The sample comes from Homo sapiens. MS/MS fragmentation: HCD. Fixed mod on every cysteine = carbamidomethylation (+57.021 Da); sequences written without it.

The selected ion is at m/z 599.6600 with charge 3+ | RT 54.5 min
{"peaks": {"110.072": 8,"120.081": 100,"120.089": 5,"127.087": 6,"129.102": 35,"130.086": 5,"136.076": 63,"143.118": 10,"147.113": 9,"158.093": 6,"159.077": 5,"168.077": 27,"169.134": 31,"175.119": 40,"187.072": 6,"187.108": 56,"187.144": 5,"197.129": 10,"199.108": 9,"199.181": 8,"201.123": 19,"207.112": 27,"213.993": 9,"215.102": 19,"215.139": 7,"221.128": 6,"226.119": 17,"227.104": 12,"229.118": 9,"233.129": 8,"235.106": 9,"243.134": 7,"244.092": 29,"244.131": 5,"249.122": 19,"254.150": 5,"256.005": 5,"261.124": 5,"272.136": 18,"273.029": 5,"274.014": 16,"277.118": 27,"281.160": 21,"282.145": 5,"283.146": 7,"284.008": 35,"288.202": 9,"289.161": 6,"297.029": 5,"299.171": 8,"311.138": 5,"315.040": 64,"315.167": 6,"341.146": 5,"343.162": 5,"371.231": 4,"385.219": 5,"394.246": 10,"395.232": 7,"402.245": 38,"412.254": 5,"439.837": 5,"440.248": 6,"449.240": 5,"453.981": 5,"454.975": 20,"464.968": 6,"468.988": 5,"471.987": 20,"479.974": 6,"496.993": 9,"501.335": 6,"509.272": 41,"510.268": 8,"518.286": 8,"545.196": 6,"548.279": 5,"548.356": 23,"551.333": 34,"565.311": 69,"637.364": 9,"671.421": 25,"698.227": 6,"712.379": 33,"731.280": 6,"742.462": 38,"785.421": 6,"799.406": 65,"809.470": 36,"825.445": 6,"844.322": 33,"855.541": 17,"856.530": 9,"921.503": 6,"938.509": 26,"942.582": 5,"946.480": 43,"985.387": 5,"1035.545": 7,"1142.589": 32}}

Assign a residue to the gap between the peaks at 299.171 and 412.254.
It works out to 113.083, which fits leucine or isoleucine (L/I) (residue mass 113.084).

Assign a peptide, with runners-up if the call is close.
QGLLDKPVFSFYLNR, almost certain, 99%

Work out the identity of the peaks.
Imm-F = 120.081, Imm-Y = 136.076, a(2) = 158.093, b(2)-H2O = 168.077, y(1) = 175.119, y(2)-NH3 = 272.136, b(3)-H2O = 281.160, b(3)-NH3 = 282.145, y(2) = 289.161, b(3) = 299.171, y(3)-NH3 = 385.219, b(4)-H2O = 394.246, b(4)-NH3 = 395.232, y(3) = 402.245, b(4) = 412.254, int. DKPV = 440.248, b(5)-H2O = 509.272, y(4)-NH3 = 548.279, y(4) = 565.311, b(6)-H2O = 637.364, y(5) = 712.379, y(6) = 799.406, y(7) = 946.480, y(9) = 1142.589

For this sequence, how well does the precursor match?
Theory gives m/z 599.6613; the error is then -2.2 ppm.

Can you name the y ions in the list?
y1, y2, y3, y4, y5, y6, y7 and y9.

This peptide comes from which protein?
Napsin-A (NAPSA, O96009), residues 209 to 223.

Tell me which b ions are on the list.
b3 and b4.